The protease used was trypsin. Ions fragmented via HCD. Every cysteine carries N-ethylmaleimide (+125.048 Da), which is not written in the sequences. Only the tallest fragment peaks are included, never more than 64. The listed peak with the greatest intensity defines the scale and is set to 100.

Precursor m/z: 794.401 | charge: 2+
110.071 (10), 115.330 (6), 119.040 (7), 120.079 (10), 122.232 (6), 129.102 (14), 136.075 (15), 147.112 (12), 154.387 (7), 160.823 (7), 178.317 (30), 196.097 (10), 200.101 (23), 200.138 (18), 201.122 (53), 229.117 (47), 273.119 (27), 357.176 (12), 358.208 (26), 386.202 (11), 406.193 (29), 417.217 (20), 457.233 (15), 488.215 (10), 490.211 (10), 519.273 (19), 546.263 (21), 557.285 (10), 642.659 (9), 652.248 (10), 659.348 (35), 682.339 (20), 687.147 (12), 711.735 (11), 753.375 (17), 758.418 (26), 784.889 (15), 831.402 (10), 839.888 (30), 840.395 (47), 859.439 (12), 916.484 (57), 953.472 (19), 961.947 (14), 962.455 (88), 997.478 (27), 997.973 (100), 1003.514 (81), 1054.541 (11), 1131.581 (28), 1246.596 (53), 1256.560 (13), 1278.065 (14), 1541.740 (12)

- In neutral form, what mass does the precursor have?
  Applying (m/z − 1.00728) × 2 yields 1586.787 Da.

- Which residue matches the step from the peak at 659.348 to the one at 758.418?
  The spacing of 99.070 matches valine (V), whose residue mass is 99.068.

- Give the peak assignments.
  417.217 is y(4), 546.263 is y(5) +E, 659.348 is y(6) +L, 758.418 is y(7) +V, 916.484 is y(9) +GT, 1003.514 is y(10) +S, 1131.581 is y(11) +Q, 1246.596 is y(12) +D, 229.117 is b(2) +DI, 457.233 is b(4) +LD, 557.285 is y(11)-H2O++, 201.122 is a(2), 273.119 is int. QSG, 357.176 is int. LDQ

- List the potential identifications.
  DILDQSGTVLEGGQR (confidence 0.99)

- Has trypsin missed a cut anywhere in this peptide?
  Missed cleavages: none.

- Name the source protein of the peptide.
  Proteophosphoglycan 5 (Rt10032_c08g3617, A0A511KGV3, Rhodotorula toruloides), residues 77 to 91; it is shared, with other genes numbering 1.